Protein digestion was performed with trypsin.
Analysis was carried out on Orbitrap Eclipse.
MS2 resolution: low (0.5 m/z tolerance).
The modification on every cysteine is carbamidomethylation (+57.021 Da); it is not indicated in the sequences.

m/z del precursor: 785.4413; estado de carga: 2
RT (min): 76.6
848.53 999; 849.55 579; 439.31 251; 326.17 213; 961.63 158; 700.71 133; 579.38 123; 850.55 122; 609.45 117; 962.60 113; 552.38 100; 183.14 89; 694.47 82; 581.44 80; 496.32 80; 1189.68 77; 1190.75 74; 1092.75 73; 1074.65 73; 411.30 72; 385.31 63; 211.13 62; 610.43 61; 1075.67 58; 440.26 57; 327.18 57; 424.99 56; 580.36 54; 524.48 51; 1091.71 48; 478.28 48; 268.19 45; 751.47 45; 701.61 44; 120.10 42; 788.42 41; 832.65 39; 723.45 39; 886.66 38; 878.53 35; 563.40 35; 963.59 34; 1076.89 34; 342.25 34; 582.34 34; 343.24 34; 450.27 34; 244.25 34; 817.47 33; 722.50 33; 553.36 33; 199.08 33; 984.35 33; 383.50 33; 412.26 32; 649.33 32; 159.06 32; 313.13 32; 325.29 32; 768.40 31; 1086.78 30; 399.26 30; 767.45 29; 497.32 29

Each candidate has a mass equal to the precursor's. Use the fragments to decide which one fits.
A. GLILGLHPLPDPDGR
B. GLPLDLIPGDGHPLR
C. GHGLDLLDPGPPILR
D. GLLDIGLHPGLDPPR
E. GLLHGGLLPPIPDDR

B.

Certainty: 99%
Peak assignments: b3 = 268.19 | y3 = 385.31 | b5-H2O = 478.28 | b5 = 496.32 | b5 M+1 = 497.32 | y5 = 579.38 | y5 M+1 = 580.36 | a6 = 581.44 | b6 = 609.45 | b6 M+1 = 610.43 | y6 = 694.47 | y13++ = 700.71 | b7 = 722.50 | y7 = 751.47 | y8 = 848.53 | y8 M+1 = 849.55 | y9 = 961.63 | y9 M+1 = 962.60 | y10 = 1074.65 | y10 M+1 = 1075.67 | y11 = 1189.68